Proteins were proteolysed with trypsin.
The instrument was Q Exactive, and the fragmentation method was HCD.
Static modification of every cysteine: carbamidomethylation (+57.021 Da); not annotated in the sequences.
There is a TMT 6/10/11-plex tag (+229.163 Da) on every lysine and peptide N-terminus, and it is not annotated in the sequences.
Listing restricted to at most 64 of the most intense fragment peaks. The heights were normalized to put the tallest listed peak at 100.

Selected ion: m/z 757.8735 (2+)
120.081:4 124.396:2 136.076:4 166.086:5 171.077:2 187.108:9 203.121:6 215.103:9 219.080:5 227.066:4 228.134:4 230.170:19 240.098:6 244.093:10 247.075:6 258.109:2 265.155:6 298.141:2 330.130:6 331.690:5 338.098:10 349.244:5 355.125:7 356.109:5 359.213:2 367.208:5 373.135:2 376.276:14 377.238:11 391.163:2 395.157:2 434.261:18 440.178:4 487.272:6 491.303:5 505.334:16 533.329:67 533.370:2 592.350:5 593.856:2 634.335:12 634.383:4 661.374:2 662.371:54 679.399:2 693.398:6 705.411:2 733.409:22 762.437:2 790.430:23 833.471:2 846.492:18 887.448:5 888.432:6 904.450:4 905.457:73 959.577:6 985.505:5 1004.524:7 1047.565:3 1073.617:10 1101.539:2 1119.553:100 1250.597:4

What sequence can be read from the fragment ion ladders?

From precursor m/z 757.8735 and charge 2+, the neutral mass comes to 1513.732 Da.

Reading the b ions from the N-terminus, with a proton (1.007) as the start:
b1 377.238: +376.231 = F with the terminal +229.16
b2 434.261: +57.023 = G
b3 533.329: +99.068 = V
b4 662.371: +129.042 = E
b5 790.430: +128.059 = Q
b6 905.457: +115.027 = D
b7 1004.524: +99.067 = V
b8 1119.553: +115.029 = D
b9 1250.597: +131.044 = M
Last b ion to whole peptide (MH+, less water): 246.13 = a gap that fits F + V (order open)

Partial sequence: FGVEQDVDM<gap 246.13>.

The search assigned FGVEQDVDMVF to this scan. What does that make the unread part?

VF weighs 246.137, for the gap of 246.13.
Total: 1513.733 Da calculated, 1513.732 Da from the precursor.

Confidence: 99%
What each peak is: {"y1 +F": 166.086, "y2 +V": 265.155, "b1 +F": 377.238, "b2 +G": 434.261, "b3 +V": 533.329, "b4 +E": 662.371, "b5 +Q": 790.430, "b6 +D": 905.457, "b7 +V": 1004.524, "b8 +D": 1119.553, "b9 +M": 1250.597, "b6-H2O": 887.448, "b6-NH3": 888.432, "b8-H2O": 1101.539, "a1": 349.244, "a3": 505.334, "a5": 762.437, "DV-CO internal": 187.108, "DV internal": 215.103, "DM-CO internal": 219.080, "EQ-H2O internal": 240.098, "QD internal": 244.093, "DM internal": 247.075, "EQ internal": 258.109, "DVD internal": 330.130, "EQD-H2O internal": 355.125, "EQD internal": 373.135, "immonium F": 120.081, "intact tag": 230.170}